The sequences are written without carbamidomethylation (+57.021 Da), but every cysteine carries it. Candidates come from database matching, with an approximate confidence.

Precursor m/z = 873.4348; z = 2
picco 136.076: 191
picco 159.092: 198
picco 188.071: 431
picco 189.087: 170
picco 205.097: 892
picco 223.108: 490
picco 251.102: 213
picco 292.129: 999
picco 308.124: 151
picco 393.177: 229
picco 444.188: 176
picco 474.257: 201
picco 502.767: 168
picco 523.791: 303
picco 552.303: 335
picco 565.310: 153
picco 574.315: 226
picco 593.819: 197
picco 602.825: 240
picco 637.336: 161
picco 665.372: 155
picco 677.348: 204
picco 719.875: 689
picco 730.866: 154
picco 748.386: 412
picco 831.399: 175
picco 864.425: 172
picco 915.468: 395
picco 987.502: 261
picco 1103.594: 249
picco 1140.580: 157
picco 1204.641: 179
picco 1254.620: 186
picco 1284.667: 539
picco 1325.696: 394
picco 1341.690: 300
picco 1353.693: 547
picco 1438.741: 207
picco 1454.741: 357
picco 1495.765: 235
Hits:
1. SYGPGPSLRPQNVTSW (high)
Molecular formula: C78H116N22O24; Theoretical neutral mass: 1744.8533 Da; Error: +1.0 ppm; Cleavages seen: 11 of 15; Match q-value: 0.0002
Fragment ions: y(2) (292.129) | y(1) (205.097) | y(13)^2+ (719.875) | b(13) (1353.693) | y(11) (1284.667) | a(2) (223.108) | y(14)^2+ (748.386) | b(9) (915.468) | a(13) (1325.696) | b(14) (1454.741) | y(12) (1341.690) | y(8) (987.502) | y(14) (1495.765) | y(3) (393.177) | b(2) (251.102) | y(13) (1438.741) | b(13)^2+ (677.348) | W immonium (159.092) | Y immonium (136.076) | b(12) (1254.620) | b(5)-18 (444.188) | y(7) (831.399) | p-18^2+ (864.425) | int. TS (189.087) | b(11) (1140.580) | b(3) (308.124)

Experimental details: The sample was obtained from Homo sapiens. The study asks whether arginines in the RG-rich regions of the human RNA-binding protein PRRC2B are methylated. HA-tagged PRRC2B was immunoprecipitated from transfected HEK 293T cells, digested with chymotrypsin and analysed by LC-MS/MS to map methylated arginines. Sample conditions: strain: HEK 293T; extract: chymotrypsin digest. The peptides come from proteins digested with chymotrypsin. The measurements used Q Exactive as the mass spectrometer and HCD for fragmentation.